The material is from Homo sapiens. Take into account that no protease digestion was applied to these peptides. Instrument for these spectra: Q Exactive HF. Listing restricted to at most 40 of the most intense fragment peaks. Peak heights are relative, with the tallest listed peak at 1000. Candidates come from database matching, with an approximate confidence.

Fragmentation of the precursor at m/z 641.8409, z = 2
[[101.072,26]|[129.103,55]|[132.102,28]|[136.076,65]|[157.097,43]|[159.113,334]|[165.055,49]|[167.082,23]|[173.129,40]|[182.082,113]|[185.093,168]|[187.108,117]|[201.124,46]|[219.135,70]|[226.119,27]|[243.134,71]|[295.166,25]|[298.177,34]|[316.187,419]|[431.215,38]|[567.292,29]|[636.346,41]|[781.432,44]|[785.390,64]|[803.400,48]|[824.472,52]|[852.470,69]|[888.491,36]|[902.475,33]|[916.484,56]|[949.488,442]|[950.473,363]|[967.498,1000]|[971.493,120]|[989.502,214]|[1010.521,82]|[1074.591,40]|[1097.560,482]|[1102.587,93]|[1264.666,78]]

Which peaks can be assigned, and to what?
132.102 is y1 +L, 219.135 is y2 +S, 316.187 is y3 +P, 431.215 is y4 +D, 226.119 is b2 +QP, 781.432 is b7, 852.470 is b8 +A, 967.498 is b9 +D, 201.124 is y2-H2O, 298.177 is y3-H2O, 636.346 is b6-NH3, 949.488 is b9-H2O, 950.473 is b9-NH3, 567.292 is b11-H2O^2+, 101.072 is a1, 824.472 is a8, 157.097 is internal-PS-CO, 167.082 is internal-PS-H2O, 185.093 is internal-PS

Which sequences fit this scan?
- QPRGLTQADPSL (0.99)
Looks chimeric with: SVSGSQRISSIY (2+), giving 182.082 is y1, 187.108 is b2, 295.166 is y2, 902.475 is b9, 989.502 is b10, 1097.560 is y10, 1102.587 is b11